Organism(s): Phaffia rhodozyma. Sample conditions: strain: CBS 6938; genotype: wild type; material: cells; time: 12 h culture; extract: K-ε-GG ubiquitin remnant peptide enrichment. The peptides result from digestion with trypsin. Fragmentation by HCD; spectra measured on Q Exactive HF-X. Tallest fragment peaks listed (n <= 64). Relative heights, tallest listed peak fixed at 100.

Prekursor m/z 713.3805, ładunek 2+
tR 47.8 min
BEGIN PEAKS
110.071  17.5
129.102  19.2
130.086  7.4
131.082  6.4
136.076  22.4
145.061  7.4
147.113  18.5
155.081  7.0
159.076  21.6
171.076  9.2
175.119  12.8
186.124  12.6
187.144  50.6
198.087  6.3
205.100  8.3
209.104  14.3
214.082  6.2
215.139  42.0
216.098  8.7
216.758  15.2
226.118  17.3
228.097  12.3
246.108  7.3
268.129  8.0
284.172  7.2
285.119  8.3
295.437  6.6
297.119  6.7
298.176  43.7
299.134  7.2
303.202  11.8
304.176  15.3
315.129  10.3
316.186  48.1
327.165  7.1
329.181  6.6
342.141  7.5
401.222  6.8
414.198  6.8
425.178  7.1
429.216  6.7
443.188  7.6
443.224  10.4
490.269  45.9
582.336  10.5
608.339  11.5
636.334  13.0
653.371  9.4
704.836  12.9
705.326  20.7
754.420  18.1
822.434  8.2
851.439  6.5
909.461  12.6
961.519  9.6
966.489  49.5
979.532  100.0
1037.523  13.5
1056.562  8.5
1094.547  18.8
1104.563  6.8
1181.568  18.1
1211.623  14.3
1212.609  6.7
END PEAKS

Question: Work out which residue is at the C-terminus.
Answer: Lysine [K].

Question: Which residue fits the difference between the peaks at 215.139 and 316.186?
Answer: The match is threonine (T): gap 101.047, residue mass 101.048.

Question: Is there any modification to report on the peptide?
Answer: No modifications to list.

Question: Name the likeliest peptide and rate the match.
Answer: TLTMPQTAGLQHK
How sure: high, 99%

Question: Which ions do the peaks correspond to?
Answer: 110.071 [H immonium], 129.102 [y1-H2O], 130.086 [y1-NH3], 147.113 [y1], 187.144 [a2], 215.139 [b2], 226.118 [internal-PQ], 284.172 [y2], 298.176 [b3-H2O], 316.186 [b3], 327.165 [internal-PQT], 429.216 [b4-H2O], 490.269 [y9++], 582.336 [y5], 653.371 [y6], 754.420 [y7], 961.519 [y9-H2O], 979.532 [y9], 1211.623 [y11]

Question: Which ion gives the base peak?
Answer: m/z 979.532 is assigned as y9, that is, the last 9 residues (PQTAGLQHK), charge 1+.

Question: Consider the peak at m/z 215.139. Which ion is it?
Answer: m/z 215.139 is labelled b2, which refers to the first 2 residues (TL), charge 1+.

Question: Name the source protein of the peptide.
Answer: protein-tyrosine-phosphatase (A0A0F7SQY7), residues 438 to 450.